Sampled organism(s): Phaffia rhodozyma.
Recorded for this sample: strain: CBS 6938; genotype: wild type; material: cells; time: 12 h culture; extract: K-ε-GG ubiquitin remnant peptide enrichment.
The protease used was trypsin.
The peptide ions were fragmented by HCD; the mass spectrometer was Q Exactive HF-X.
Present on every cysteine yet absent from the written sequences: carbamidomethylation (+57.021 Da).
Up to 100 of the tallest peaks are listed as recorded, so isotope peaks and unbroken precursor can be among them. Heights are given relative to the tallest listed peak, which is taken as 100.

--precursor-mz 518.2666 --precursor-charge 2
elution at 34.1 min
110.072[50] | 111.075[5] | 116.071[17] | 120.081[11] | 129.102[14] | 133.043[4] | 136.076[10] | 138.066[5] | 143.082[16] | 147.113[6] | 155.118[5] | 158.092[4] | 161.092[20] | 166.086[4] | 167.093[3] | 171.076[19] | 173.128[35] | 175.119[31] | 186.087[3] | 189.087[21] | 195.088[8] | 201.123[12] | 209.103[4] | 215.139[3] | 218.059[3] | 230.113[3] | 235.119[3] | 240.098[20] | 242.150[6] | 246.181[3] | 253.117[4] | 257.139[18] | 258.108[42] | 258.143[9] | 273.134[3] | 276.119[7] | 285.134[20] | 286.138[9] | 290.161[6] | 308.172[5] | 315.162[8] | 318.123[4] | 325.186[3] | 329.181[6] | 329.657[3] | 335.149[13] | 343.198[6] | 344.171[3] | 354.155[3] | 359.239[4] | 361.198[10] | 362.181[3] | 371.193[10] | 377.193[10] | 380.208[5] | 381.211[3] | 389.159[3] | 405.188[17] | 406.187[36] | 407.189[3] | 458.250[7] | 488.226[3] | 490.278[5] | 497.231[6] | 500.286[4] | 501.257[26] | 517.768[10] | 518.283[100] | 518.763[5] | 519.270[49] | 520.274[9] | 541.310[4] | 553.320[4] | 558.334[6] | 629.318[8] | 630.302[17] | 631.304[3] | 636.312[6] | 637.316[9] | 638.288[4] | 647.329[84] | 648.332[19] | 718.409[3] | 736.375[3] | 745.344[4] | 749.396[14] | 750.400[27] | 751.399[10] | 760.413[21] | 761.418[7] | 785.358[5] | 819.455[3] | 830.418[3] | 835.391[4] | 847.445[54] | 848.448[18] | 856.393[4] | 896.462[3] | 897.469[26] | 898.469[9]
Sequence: STSIQLACR - 99%
Mods: only the fixed ones
Elemental formula: C41H74N14O15S
Monoisotopic mass: 1034.5179 Da
Error: +0.7 ppm
Protein match: p-loop containing nucleoside triphosphate hydrolase protein (A0A0F7SFD7)
Protein positions: 1133-1141
Neutral mass: 1034.519 Da
Residues whose order the peaks leave open: S1-T2, Q5-L6
Ions assigned: 175.119 = y1 | 335.149 = y2 | 406.187 = y3 | 647.329 = y5 | 760.413 = y6 | 847.445 = y7 | 189.087 = b2 | 276.119 = b3 | 158.092 = y1-NH3 | 318.123 = y2-NH3 | 389.159 = y3-NH3 | 501.257 = y4-H2O | 630.302 = y5-NH3 | 830.418 = y7-NH3 | 171.076 = b2-H2O | 258.108 = b3-H2O | 371.193 = b4-H2O | 161.092 = a2 | 329.181 = internal SIQ | 133.043 = immonium C(cam) | 407.189 = y3 iso1 | 631.304 = y5-NH3 iso1 | 648.332 = y5 iso1 | 761.418 = y6 iso1 | 848.448 = y7 iso1